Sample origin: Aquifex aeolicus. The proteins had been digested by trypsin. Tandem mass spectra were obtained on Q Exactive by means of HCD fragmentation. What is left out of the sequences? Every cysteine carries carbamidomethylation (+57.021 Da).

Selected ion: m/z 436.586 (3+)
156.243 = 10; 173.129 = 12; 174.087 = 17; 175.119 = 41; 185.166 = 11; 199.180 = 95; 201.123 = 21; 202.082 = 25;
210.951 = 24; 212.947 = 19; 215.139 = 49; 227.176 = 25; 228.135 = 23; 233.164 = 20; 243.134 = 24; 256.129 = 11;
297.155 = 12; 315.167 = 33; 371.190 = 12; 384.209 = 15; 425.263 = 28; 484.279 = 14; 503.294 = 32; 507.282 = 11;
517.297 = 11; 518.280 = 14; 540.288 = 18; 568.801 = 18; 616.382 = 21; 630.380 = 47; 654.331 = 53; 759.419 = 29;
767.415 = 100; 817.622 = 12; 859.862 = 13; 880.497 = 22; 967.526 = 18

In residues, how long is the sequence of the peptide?
It contains 11 residues.

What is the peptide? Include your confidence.
LLNSILNDIHR
Probability correct: 0.99

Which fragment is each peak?
175.119 y1, 425.263 y3, 540.288 y4, 654.331 y5, 767.415 y6, 384.209 y6 2+, 880.497 y7, 967.526 y8, 227.176 b2, 199.180 a2, 173.129 internal-SI-CO, 174.087 internal-NS-CO, 201.123 internal-SI, 202.082 internal-NS, 228.135 internal-LN, 297.155 internal-LNS-H2O, 315.167 internal-LNS

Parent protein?
Uncharacterized protein aq_372 (aq_372, O66695), residues 124 to 134.

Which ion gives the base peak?
The signal at m/z 767.415 is annotated y6: the last 6 residues (LNDIHR), charge 1+.